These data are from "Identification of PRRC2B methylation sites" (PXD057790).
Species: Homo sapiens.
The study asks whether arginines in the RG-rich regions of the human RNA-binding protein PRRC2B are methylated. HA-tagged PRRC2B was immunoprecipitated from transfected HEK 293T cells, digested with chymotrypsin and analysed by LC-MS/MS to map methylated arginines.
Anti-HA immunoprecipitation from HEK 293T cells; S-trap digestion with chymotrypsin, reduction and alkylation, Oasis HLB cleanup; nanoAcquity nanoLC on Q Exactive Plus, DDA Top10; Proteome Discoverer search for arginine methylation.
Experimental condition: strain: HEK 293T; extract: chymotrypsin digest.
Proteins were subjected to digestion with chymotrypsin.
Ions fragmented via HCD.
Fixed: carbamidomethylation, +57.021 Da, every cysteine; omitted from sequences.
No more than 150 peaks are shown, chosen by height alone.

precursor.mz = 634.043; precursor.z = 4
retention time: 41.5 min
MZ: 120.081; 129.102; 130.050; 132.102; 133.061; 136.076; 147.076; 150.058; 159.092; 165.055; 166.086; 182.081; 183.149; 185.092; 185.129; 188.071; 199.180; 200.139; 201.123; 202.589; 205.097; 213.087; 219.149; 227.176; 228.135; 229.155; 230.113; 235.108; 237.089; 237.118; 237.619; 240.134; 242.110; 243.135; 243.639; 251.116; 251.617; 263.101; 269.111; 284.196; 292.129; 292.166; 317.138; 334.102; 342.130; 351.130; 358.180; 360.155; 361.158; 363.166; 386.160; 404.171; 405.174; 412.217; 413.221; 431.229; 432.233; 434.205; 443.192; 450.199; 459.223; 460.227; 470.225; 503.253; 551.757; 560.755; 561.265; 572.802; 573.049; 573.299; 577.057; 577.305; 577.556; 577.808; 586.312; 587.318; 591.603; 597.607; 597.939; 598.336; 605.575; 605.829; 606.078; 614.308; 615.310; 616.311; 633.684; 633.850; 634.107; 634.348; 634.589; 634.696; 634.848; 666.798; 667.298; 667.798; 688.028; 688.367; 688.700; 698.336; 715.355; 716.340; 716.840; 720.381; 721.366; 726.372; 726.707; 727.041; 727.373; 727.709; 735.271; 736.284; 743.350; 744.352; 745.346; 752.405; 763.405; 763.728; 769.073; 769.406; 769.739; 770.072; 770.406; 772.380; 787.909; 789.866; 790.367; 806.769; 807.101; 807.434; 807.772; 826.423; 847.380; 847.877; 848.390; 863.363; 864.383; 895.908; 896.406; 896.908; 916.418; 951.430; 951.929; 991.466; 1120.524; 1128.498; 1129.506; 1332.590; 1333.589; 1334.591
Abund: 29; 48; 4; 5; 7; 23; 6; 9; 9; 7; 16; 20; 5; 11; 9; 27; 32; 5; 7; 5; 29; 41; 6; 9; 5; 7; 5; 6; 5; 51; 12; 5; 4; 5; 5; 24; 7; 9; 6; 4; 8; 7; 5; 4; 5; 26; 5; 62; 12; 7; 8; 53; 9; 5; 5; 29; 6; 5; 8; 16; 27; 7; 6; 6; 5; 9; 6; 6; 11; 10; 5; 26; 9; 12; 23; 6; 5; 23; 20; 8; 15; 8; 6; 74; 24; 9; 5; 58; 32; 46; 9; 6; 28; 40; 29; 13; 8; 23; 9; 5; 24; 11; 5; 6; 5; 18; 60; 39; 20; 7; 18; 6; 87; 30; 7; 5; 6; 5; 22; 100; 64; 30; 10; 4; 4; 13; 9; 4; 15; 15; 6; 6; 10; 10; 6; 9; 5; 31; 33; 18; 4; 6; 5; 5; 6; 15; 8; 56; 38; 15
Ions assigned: 205.10 -> y1 +W; 292.13 -> y2 +S; 735.27 -> y6; 991.47 -> y8 +KK; 560.76 -> y9++ +E; 1332.59 -> y11 +PD; 666.80 -> y11++; 789.87 -> y13++ +FV; 847.38 -> y14++ +D; 895.91 -> y15++ +P; 597.61 -> y15+++; 317.14 -> b2 +RC; 404.17 -> b3 +S; 202.59 -> b3++; 251.12 -> b4++ +P; 614.31 -> b5 +L; 743.35 -> b6 +E; 551.76 -> b9++ +PDF; 951.43 -> y16-H2O++; 386.16 -> b3-H2O; 242.11 -> b4-H2O++; 586.31 -> a5; 715.36 -> a6; 342.13 -> EPD internal; 360.16 -> PDF internal; 459.22 -> PDFV internal; 470.23 -> PDEK internal; 120.08 -> F immonium; 159.09 -> W immonium; 251.62 -> b4++ M+1; 361.16 -> PDF internal M+1; 405.17 -> b3 M+1; 460.23 -> PDFV internal M+1; 587.32 -> a5 M+1; 597.94 -> y15+++ M+1; 615.31 -> b5 M+1; 616.31 -> b5 M+2; 667.30 -> y11++ M+1; 667.80 -> y11++ M+2; 744.35 -> b6 M+1; 790.37 -> y13++ M+1; 847.88 -> y14++ M+1; 896.41 -> y15++ M+1; 896.91 -> y15++ M+2; 951.93 -> y16-H2O++ M+1; 1333.59 -> y11 M+1; 1334.59 -> y11 M+2
ID: RCSPLEPDFVPDEKKPECGSW
P(correct): 99%
Other candidates: none found
Elemental formula: C110H165N29O36S2 | Cleavages seen: 14 of 20 | From protein: Protein PRRC2B (PRRC2B, Q5JSZ5) | Protein positions: 851-871 | Observed mass: 2532.143 Da | Residues the ladder does not order: R1-C2, P11-D12, P16-G19